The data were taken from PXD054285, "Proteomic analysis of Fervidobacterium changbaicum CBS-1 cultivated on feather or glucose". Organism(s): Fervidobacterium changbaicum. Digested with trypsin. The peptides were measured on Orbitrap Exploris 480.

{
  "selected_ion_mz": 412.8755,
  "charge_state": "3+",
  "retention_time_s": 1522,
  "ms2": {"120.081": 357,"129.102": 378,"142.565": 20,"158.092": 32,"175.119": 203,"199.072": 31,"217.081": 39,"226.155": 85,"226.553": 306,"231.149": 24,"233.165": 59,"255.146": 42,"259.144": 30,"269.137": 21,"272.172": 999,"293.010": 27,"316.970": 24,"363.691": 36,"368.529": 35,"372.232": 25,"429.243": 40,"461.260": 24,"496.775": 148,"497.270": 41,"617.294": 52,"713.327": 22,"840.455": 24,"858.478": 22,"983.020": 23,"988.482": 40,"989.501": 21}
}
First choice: DEAKREWFR, 0.90
Modified residues: none | Molecular formula: C55H81N17O16 | Error: -0.0 ppm | Intensity explained: 25% | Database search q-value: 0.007 | Protein: Peptide ABC transporter substrate-binding protein (CBS1_06675, A0ABX5QSF3) | Location: 319-327 | Organism: Fervidobacterium changbaicum
Fragment ions: [(120.081, "imm. F"), (158.092, "y1-NH3"), (175.119, "y1"), (217.081, "a2"), (461.260, "y6++"), (496.775, "y7++")]